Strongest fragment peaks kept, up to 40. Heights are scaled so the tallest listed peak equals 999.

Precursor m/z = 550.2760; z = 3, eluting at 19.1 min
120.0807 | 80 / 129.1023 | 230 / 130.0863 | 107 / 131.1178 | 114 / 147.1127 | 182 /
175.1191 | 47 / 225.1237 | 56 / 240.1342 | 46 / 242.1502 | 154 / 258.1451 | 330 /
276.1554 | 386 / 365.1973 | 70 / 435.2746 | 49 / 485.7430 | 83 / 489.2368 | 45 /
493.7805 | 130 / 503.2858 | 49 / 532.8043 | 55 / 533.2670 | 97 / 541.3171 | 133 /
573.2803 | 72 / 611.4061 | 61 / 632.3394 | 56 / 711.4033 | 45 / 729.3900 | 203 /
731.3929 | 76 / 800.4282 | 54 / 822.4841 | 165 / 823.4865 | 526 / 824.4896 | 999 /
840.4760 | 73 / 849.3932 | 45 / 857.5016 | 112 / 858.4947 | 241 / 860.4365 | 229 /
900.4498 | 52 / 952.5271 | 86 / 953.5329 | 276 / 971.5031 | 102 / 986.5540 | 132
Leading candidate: KNGC(+71.04)VFEAPVQTER (35%)
Precursor neutral mass: 1647.806 Da
Peak labels:
- 175.1191: y1
- 533.2670: y4
- 632.3394: y5
- 729.3900: y6
- 365.1973: y6^2
- 800.4282: y7
- 573.2803: b5
- 849.3932: b7
- 120.0807: imm F

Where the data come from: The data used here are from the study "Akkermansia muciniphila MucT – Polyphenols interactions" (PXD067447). The sample analysed here came from Akkermansia muciniphila ATCC BAA-835. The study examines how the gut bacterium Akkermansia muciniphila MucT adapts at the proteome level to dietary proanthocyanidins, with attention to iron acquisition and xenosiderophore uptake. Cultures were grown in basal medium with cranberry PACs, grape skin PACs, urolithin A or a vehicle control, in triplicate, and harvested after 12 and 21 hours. Conditions of this sample: strain: MucT (ATCC BAA-835); material: cells; medium: basal medium; treatment: vehicle control; time: 12 h. Proteolytic enzyme: trypsin. Acquisition: HCD on Orbitrap Exploris 480.